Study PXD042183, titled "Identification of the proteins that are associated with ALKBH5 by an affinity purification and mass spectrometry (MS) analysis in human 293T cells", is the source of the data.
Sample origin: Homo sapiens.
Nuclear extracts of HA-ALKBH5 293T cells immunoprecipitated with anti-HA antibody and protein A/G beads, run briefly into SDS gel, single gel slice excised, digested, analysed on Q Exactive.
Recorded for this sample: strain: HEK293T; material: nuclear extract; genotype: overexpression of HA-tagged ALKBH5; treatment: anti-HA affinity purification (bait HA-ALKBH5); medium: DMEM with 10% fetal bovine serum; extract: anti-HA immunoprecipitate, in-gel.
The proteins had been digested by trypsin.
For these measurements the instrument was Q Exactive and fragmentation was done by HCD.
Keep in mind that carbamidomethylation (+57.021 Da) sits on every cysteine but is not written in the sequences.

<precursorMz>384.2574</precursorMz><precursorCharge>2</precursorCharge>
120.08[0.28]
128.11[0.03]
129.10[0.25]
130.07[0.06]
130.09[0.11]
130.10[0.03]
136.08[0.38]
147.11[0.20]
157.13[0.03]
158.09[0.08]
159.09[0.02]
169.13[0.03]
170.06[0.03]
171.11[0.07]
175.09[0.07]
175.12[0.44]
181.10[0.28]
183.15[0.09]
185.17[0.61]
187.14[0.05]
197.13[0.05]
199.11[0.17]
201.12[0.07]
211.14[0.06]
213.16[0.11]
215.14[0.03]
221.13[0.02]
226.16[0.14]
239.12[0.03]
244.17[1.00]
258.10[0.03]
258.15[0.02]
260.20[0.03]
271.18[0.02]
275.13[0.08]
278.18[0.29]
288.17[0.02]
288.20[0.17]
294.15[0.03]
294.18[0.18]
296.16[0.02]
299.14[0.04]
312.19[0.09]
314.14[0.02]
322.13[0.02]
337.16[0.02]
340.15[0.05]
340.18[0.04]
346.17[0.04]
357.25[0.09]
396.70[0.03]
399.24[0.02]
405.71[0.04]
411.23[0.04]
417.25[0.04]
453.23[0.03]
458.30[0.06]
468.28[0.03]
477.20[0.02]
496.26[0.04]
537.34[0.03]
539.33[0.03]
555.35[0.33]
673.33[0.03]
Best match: VLPTIPK (prob. 99%)
Mods: none | Mass error: +6.5 ppm | Neutral mass: 766.500 Da
Fragment assignments:
147.11,y1+
244.17,y2+
357.25,y3+
458.30,y4+
555.35,y5+
278.18,y5++
213.16,b2+
129.10,y1-H2O+
130.09,y1-NH3+
226.16,y2-H2O+
537.34,y5-H2O+
185.17,a2+
171.11,internal PT-CO
181.10,internal PT-H2O
183.15,internal LP-CO
187.14,internal TI-CO
197.13,internal TI-H2O
199.11,internal PT
211.14,internal LP
215.14,internal TI
294.18,internal LPT-H2O
312.19,internal LPT